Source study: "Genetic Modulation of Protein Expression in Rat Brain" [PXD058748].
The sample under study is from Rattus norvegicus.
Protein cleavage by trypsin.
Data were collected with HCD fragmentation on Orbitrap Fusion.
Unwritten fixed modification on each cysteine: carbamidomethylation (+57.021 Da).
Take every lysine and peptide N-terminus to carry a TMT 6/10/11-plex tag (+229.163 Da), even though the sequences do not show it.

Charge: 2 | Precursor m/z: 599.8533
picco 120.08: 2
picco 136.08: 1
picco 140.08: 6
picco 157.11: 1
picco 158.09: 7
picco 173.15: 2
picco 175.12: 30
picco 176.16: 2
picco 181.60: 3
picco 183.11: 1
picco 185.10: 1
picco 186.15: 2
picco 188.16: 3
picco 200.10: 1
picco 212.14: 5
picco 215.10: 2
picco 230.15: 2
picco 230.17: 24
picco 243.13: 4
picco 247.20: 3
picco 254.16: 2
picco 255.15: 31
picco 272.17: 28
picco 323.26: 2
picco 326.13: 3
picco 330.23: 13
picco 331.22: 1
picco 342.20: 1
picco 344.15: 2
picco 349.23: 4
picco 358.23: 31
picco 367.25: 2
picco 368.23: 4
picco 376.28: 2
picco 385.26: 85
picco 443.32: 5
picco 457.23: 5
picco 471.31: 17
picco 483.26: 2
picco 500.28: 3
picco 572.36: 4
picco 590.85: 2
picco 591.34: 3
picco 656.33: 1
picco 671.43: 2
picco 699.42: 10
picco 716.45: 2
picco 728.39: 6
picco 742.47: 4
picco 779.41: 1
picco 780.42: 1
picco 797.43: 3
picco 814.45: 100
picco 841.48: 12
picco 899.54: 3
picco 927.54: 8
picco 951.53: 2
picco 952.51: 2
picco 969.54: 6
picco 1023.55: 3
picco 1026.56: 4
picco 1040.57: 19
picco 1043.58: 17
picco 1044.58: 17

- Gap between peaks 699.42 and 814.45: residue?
  gap=115.03; residue=aspartate (D); residue mass=115.03

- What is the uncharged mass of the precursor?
  By the relation M = (m/z − 1.00728) × 2, M is 1197.692 Da.

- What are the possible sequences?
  {"QIEVDIPR": "99%"}

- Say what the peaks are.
  y1 175.12
y2 272.17
y3 385.26
y4 500.28
y6 728.39
y7 841.48
b1 358.23
b2 471.31
b4 699.42
b5 814.45
b6 927.54
y1-18 157.11
y1-17 158.09
y2-18 254.16
y2-17 255.15
y3-18 367.25
y3-17 368.23
y4-17 483.26
b5-17 797.43
a1 330.23
a2 443.32
a3 572.36
a4 671.43
a6 899.54
parent-18^2+ 590.85
parent-17^2+ 591.34
VD internal 215.10
IE internal 243.13
EVD-18 internal 326.13
IEV internal 342.20
EVD internal 344.15
IEVD internal 457.23
cleaved tag 230.17